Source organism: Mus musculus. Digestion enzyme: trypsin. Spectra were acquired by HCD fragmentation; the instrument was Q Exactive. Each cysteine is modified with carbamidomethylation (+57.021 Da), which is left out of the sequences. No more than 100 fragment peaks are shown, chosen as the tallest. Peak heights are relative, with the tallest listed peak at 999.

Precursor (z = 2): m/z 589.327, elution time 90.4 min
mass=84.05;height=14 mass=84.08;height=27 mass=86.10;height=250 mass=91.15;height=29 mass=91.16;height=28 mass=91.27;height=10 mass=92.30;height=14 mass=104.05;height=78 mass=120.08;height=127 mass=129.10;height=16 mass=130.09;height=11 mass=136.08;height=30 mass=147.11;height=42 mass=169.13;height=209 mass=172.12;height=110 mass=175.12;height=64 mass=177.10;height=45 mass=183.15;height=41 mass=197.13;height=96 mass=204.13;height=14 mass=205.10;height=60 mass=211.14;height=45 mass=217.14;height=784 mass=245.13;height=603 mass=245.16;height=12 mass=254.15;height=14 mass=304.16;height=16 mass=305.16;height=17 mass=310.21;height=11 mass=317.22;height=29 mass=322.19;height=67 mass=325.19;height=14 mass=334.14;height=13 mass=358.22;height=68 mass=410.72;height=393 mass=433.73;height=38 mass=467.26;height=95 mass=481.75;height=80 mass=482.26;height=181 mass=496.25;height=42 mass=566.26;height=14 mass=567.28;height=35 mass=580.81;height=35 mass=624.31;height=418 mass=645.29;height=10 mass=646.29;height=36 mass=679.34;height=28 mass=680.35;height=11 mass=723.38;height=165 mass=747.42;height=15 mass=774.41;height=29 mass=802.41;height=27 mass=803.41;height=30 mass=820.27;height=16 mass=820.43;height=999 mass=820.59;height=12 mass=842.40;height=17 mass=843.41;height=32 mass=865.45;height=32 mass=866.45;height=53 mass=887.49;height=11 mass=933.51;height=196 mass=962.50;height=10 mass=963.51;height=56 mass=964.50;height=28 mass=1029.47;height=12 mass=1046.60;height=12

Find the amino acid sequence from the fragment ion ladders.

Precursor: m/z 589.327; charge: 2+; neutral mass: 1176.639 Da.

The y-ion series, read from the C-terminus, with a start of 19.018 (water plus a proton):
y1 175.12: +156.10 = R
y2 322.19: +147.07 = F
y4 496.25: +174.06 = a gap consistent with S + S
y5 567.28: +71.03 = A
y6 624.31: +57.03 = G
y7 723.38: +99.07 = V
y8 820.43: +97.05 = P
y9 933.51: +113.08 = L/I
y10 1046.60: +113.09 = L/I
MH+ - last y ion: 131.05 = M

Reading the b ions from the N-terminus, with a proton (1.007) as the start:
b2 245.13: +244.12 = possibly F + P, or L/I + M
b3 358.22: +113.09 = L/I

Sequence with mass gaps: MLLPVGA[174.06]FR. Leu and Ile weigh the same, so both are written L.

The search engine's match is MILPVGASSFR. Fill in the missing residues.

SS accounts for the 174.06 gap (calc. 174.064).
The peptide's calculated mass is 1176.633 Da.

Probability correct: 99%
Interpreted peaks:
* 820.43 = y_8
* 217.14 = a_2
* 245.13 = b_2
* 624.31 = y_6
* 410.72 = y_8++
* 86.10 = imm(L/I)
* 169.13 = int(PV-CO)
* 933.51 = y_9
* 723.38 = y_7
* 120.08 = imm(F)
* 197.13 = int(PV)
* 467.26 = y_9++
* 104.05 = imm(M)
* 358.22 = b_3
* 322.19 = y_2
* 175.12 = y_1
* 211.14 = int(LP)
* 496.25 = y_4
* 183.15 = int(LP-CO)
* 567.28 = y_5
* 580.81 = prec-NH3++
* 802.41 = y_8-H2O
* 305.16 = y_2-NH3
* 254.15 = int(PVG)
* 325.19 = int(PVGA)
* 1046.60 = y_10
* 310.21 = int(LPV)